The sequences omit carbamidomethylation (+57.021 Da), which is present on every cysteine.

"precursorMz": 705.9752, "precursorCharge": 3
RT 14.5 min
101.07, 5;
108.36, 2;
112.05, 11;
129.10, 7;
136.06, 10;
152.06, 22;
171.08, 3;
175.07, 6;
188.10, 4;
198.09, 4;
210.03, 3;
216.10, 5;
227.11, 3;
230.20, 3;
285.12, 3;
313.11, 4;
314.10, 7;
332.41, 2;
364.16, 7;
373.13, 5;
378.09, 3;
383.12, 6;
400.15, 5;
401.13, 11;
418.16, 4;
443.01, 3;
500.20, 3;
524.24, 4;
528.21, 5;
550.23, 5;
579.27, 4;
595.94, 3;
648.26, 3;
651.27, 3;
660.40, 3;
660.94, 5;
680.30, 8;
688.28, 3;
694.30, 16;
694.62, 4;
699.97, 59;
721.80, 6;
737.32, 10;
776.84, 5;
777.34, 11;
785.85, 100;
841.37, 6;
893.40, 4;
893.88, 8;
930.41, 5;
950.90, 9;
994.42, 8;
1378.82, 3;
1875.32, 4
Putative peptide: QSDSQPNSDNLSRHGECGK, 0.99
Calculated monoisotopic mass: 2114.9036 Da
Cleavages seen: 11 of 18
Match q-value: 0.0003
Protein match: Pleckstrin homology domain-containing family A member 1 (PLEKHA1, Q9HB21)
Taxon: Homo sapiens
Observed mass: 2114.904 Da
Fragment annotation: [(101.07, "a1"), (129.10, "y1-H2O"), (188.10, "a2"), (198.09, "b2-H2O"), (216.10, "b2"), (313.11, "b3-H2O"), (314.10, "b3-NH3"), (364.16, "y3"), (400.15, "b4-H2O"), (401.13, "b4-NH3"), (418.16, "b4"), (528.21, "b5-H2O"), (550.23, "y5"), (579.27, "y10^2+"), (680.30, "y12^2+"), (699.97, "p-H2O^3+"), (737.32, "y13^2+"), (776.84, "y14-H2O^2+"), (777.34, "y14-NH3^2+"), (785.85, "y14^2+"), (841.37, "y15-NH3^2+"), (893.40, "y16^2+"), (930.41, "y8"), (950.90, "y17^2+"), (994.42, "y18^2+")]

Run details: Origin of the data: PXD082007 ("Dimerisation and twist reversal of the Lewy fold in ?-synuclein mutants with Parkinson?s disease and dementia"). Sample source (organism): Homo sapiens. Recorded for this sample: material: brain; extract: sarkosyl-insoluble fraction; method: label-free LC-MS/MS, Q Exactive Plus. Proteins were subjected to digestion with trypsin. The fragments were produced by HCD.